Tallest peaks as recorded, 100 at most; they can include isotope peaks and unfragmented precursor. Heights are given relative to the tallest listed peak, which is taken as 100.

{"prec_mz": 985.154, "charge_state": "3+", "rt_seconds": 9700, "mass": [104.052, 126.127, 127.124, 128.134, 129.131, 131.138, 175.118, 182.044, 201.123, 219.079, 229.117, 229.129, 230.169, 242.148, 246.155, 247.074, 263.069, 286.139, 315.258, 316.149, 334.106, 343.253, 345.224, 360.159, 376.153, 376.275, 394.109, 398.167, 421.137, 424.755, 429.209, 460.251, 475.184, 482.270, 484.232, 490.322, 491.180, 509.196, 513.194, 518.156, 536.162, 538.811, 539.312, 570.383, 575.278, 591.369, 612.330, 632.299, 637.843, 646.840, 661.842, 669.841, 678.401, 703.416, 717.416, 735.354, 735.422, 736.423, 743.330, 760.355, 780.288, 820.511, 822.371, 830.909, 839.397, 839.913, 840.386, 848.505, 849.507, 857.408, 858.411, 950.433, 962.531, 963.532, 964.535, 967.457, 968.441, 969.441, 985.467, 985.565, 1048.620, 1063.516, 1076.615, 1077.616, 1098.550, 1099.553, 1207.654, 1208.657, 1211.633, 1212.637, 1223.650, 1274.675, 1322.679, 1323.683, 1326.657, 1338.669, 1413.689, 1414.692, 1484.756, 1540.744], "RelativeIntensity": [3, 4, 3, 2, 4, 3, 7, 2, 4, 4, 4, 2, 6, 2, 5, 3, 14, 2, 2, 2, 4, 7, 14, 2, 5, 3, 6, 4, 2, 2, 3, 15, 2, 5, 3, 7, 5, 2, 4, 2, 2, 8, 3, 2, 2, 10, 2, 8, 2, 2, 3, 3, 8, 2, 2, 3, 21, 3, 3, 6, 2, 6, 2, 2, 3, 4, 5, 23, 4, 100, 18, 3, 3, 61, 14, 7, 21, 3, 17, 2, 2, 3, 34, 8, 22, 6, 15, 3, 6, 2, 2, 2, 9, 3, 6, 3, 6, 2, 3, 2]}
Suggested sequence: [TMT6plex]-LFTSGIDLM[Oxidation]DMASDILQPQGDDVAR [55%]; [TMT6plex]-LFTSGIDLMDM[Oxidation]ASDILQPQGDDVAR [45%]
The doubt is over which residue is modified.
Protein: Enoyl-CoA hydratase 1 (ECH1, A0ABI8AAK7); Residues: 105-129; Neutral mass: 2952.440 Da
Fragment matches for the first candidate: 104.052 = immonium M, 126.127 = reporter, 127.124 = reporter, 128.134 = reporter, 129.131 = reporter, 131.138 = reporter, 175.118 = y(1), 201.123 = internal ID-CO, 219.079 = internal DM-CO, 229.117 = internal ID, 229.129 = y(2)-NH3, 230.169 = whole tag, 242.148 = internal LQ, 246.155 = y(2), 247.074 = internal DM, 263.069 = internal M[Oxidation]D, 286.139 = internal GID, 315.258 = a(1), 316.149 = internal SDI, 343.253 = b(1), 345.224 = y(3), 376.153 = internal DLM[Oxidation], 394.109 = internal M[Oxidation]DM, 398.167 = internal PQGD, 429.209 = y(8)++, 460.251 = y(4), 484.232 = y(9)-H2O++, 490.322 = b(2), 491.180 = internal DLM[Oxidation]D, 513.194 = internal PQGDD, 575.278 = y(5), 591.369 = b(3), 632.299 = y(6), 678.401 = b(4), 717.416 = b(5)-H2O, 735.422 = b(5), 736.423 = b(5) M+1, 743.330 = y(7)-NH3, 760.355 = y(7), 820.511 = a(6), 839.397 = y(8)-H2O, 840.386 = y(8)-NH3, 848.505 = b(6), 849.507 = b(6) M+1, 857.408 = y(8), 858.411 = y(8) M+1, 963.532 = b(7), 964.535 = b(7) M+1, 967.457 = y(9)-H2O, 968.441 = y(9)-NH3, 969.441 = y(9)-NH3 M+1, 1048.620 = a(8), 1076.615 = b(8), 1077.616 = b(8) M+1, 1098.550 = y(10), 1099.553 = y(10) M+1, 1211.633 = y(11), 1212.637 = y(11) M+1, 1223.650 = b(9), 1274.675 = b(10)-CH4SO, 1326.657 = y(12), 1338.669 = b(10), 1413.689 = y(13), 1414.692 = y(13) M+1, 1540.744 = b(12)

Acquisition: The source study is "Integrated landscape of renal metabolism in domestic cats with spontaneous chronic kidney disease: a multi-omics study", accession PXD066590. The biological material was derived from Felis catus. Conditions of this sample: material: kidney cortex. Protease used: trypsin. Data were collected on Orbitrap Fusion Lumos.